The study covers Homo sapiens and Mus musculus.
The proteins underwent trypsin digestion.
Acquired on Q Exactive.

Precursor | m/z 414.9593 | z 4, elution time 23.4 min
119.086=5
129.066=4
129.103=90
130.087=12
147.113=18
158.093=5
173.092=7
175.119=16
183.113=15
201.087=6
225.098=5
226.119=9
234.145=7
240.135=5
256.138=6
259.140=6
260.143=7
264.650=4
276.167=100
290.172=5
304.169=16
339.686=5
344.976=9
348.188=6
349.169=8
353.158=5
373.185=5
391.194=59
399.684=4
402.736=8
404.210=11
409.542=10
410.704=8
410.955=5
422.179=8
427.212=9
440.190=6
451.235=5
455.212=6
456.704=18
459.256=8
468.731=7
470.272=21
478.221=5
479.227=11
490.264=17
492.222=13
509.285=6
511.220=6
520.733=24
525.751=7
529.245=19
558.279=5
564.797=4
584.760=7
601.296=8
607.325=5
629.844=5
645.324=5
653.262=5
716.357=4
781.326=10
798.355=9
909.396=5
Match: RVVDHAEENKMNSK, near certain
Monoisotopic mass: 1655.8050 Da
Share of listed intensity explained: 30%
Bonds covered: 10 of 13
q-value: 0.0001
Order not fixed by the main ion series: R1-D4
Ion assignments:
y1-H2O+ 129.103
y1-NH3+ 130.087
y1+ 147.113
y2+ 234.145
b5++ 304.169
b6++ 339.686
y3+ 348.188
b7++ 404.210
p-NH3++++ 410.704
p-NH3++++ iso1 410.955
b8++ 468.731
b4+ 470.272
y4+ 479.227
b9++ 525.751
b5+ 607.325